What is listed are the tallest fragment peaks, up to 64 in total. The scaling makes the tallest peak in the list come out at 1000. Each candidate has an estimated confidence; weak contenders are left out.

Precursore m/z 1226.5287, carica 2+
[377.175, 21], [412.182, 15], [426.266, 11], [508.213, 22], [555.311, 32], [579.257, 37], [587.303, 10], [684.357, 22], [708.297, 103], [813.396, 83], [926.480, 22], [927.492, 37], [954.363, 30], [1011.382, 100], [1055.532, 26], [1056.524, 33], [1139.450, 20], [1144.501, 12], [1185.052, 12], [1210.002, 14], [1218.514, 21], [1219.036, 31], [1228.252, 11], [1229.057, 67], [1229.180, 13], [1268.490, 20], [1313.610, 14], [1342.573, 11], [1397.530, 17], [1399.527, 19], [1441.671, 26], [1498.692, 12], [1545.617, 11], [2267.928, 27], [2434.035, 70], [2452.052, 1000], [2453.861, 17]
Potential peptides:
1. IAQLEEELEEEQGN[+0.9840]MEAMSDR 95%
Molecular formula: C98H158N26O43S2; Error: +0.4 ppm; Share of listed intensity explained: 80%; Backbone bonds with an ion: 15 of 20; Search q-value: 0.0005; Protein: Myosin-11 (Myh11, O08638); Stretches of unproven order: I1-A2, Q3-L4, N14-M15, S19-R21
Fragment matches: 2452.05: p+, 708.30: y6+, 1011.38: y9+, 813.40: b7+, 579.26: y5+, 555.31: b5+, 954.36: y8+, 2267.93: y19+, 1441.67: b12+, 1055.53: b9+, 508.21: y4+, 684.36: b6+, 926.48: b8+, 377.18: y3+, 1139.45: y10+, 1268.49: y11+, 1397.53: y12+, 1313.61: b11+, 1498.69: b13+, 426.27: b4+

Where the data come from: The sample comes from Mus musculus. Protease: trypsin. Acquired on timsTOF Pro. The peak lists were processed by MaxQuant, which moves fragments of known charge to their 1+ m/z.